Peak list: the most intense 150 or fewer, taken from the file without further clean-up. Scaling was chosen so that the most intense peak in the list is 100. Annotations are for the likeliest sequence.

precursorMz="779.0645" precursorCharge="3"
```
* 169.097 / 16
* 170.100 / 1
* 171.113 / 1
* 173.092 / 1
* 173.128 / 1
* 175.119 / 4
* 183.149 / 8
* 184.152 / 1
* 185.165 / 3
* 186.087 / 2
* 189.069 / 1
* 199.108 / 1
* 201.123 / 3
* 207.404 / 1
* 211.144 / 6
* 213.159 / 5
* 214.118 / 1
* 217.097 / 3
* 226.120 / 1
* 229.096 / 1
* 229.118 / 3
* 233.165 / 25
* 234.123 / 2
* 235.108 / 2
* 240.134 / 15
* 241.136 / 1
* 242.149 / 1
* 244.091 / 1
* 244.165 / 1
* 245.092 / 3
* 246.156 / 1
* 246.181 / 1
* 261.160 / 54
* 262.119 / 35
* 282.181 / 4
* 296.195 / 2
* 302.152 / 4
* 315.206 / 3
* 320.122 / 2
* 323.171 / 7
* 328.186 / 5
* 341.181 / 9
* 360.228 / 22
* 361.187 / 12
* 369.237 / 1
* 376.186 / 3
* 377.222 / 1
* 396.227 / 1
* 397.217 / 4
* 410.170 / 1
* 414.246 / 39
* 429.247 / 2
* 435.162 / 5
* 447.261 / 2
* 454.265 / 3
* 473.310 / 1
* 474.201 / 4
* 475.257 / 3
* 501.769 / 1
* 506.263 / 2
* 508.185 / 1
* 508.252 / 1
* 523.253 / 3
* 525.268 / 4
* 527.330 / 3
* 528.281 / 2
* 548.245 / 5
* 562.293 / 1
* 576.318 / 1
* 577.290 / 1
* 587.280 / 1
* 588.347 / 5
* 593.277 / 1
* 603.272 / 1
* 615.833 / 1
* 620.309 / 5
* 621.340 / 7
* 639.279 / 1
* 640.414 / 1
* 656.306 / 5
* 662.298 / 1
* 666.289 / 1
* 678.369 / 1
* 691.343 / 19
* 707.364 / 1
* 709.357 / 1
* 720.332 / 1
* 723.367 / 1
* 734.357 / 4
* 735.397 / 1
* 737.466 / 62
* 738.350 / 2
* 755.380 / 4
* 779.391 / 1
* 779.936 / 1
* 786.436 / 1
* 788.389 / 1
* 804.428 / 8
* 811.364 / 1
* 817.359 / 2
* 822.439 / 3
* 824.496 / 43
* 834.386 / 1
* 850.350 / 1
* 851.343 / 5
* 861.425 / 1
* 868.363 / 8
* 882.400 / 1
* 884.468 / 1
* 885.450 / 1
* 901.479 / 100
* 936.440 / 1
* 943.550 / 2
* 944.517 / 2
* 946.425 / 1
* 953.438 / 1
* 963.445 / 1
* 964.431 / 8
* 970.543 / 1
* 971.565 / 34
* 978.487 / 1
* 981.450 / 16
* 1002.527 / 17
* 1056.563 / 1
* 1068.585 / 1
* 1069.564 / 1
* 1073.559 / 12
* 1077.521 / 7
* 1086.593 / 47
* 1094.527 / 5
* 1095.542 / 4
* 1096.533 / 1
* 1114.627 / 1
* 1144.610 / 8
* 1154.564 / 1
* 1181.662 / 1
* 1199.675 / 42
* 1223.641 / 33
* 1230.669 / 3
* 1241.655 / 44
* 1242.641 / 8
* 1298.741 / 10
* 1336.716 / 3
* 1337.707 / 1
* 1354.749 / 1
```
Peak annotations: 246.181 = y2 +VK; 377.222 = y3 +M; 506.263 = y4 +E; 620.309 = y5 +N; 691.343 = y6 +A; 804.428 = y7 +I; 901.479 = y8 +P; 1002.527 = y9 +T; 501.769 = y9 2+; 1073.559 = y10 +A; 1144.610 = y11 +A; 1241.655 = y12 +P; 1354.749 = y13 +L; 262.119 = b2 +FN; 361.187 = b3 +V; 508.252 = b4 +F; 868.363 = b8; 981.450 = b9 +I; 1094.527 = b10 +L; 528.281 = y10-H2O 2+; 1223.641 = y12-H2O; 245.092 = b2-NH3; 548.245 = b5-NH3; 662.298 = b6-H2O; 850.350 = b8-H2O; 851.343 = b8-NH3; 963.445 = b9-H2O; 964.431 = b9-NH3; 234.123 = a2; 240.134 = int(PAA); 282.181 = int(LPA); 302.152 = int(MGI); 320.122 = int(FGD); 341.181 = int(PAAT); 396.227 = int(PIAN); 474.201 = int(NEMV); 525.268 = int(PIANE); 656.306 = int(PIANEM); 241.136 = int(PAA) 13C
Peptide: FNVFGDMGILPAATPIANEMVK, 99%
PTMs: none
Monoisotopic mass: 2334.1752 Da
Bonds covered: 16 of 21
Source protein: Acid phosphatase (NEMVEDRAFT_v1g103923, A7S424)
Residues: 22-43
Protein's organism: Nematostella vectensis
Precursor neutral mass: 2334.172 Da

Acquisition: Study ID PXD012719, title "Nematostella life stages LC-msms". This sample is of Nematostella vectensis origin. Digestion protease: trypsin. The peptides were measured on Q Exactive. Charge deconvolution was applied to those fragments whose charge was readable.